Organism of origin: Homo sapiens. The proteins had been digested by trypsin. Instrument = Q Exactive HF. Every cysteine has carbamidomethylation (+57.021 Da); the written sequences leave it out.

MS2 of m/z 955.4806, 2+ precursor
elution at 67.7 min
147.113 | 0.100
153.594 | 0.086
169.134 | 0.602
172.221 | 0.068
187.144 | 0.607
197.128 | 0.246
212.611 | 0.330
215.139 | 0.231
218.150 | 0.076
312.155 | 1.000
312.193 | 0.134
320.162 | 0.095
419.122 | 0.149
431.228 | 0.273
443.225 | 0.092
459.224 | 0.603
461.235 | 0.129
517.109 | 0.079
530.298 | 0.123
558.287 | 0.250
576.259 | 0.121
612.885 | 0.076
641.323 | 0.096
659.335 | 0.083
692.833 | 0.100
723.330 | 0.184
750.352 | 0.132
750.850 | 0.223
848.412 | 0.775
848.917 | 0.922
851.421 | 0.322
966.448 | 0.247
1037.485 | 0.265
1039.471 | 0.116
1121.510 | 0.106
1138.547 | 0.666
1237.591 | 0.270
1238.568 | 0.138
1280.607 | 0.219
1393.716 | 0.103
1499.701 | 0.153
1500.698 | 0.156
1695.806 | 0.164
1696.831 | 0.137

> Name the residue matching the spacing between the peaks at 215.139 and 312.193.
It works out to 97.054, which fits proline (P) (residue mass 97.053).

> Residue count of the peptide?
The peptide has 17 residues.

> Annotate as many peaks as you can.
internal PVD 312.155, y15++ isotope 848.917, y15++ 848.412, y10 1138.547, a2 187.144, internal PVDF 459.224, y7 851.421, y11 1237.591, y9 1037.485, internal PVDFV 558.287, y8 966.448, b2-H2O 197.128, b2 215.139, y13++ isotope 750.850, y6 723.330, y15 1695.806, y13 isotope 1500.698, y13 1499.701, b3 312.193, y13++ 750.352, y4 461.235, y5 576.259, y10-NH3 1121.510, y1 147.113, y12++ 692.833, y4-H2O 443.225, b12-NH3++ 659.335, y2 218.150

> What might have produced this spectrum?
TLPVDFVTADKFDENAK
Assignment confidence: 99%

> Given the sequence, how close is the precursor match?
Expected m/z 955.4807; deviation -0.1 ppm.

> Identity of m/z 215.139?
m/z 215.139: b2, the first 2 residues (TL), charge 1+.

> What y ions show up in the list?
y1, y2, y4, y5, y6, y7, y8, y9, y10, y11, y12, y13 and y15.

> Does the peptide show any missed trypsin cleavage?
Missed sites: 1, after K11.